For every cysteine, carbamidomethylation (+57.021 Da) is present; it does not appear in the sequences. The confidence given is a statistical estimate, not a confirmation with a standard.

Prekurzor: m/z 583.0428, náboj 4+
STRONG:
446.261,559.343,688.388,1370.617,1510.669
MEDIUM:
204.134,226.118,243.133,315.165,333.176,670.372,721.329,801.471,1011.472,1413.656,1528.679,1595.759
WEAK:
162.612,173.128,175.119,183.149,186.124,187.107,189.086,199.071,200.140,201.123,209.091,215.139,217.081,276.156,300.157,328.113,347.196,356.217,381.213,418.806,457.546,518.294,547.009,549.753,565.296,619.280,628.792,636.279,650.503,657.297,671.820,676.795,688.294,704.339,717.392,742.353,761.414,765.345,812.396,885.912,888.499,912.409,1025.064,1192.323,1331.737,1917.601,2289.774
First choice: DTEDKVSHVSTGGGASLELLEGK
Estimated confidence: 99%
Mods: none
Mass error: -1.0 ppm
Intensity explained: 74%
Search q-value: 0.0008
Observed mass: 2328.142 Da
Cleavage: one end was not made by the enzyme
Stretches of unproven order: D1-T2, E3-H8, T11-G12, G22-K23
Annotation: 173.128 internal SL-CO | 186.124 y2-H2O | 187.107 y2-NH3 | 189.086 a2 | 199.071 b2-H2O | 201.123 internal SL | 204.134 y2 | 215.139 internal LE-CO | 217.081 b2 | 243.133 internal LE | 300.157 internal LEG | 315.165 y3-H2O | 328.113 b3-H2O | 333.176 y3 | 356.217 internal LEL | 446.261 y4 | 457.546 b14+++ | 549.753 b10++ | 559.343 y5 | 628.792 b12++ | 657.297 b13++ | 670.372 y6-H2O | 688.388 y6 | 721.329 b15++ | 801.471 y7 | 885.912 b18++ | 888.499 y8 | 912.409 b8 | 1011.472 b9 | 1370.617 b14 | 1510.669 b16-H2O | 1528.679 b16

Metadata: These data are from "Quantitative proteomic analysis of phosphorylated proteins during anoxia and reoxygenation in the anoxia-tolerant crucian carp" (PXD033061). Biological source: Carassius carassius. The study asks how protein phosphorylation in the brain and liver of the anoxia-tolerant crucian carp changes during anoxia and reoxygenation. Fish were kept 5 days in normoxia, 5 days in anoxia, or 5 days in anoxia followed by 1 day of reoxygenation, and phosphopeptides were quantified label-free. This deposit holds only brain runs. Experimental condition: material: brain; extract: phosphopeptides (TiO2 enrichment). Digestion was done with trypsin. Note that the instrument was Q Exactive.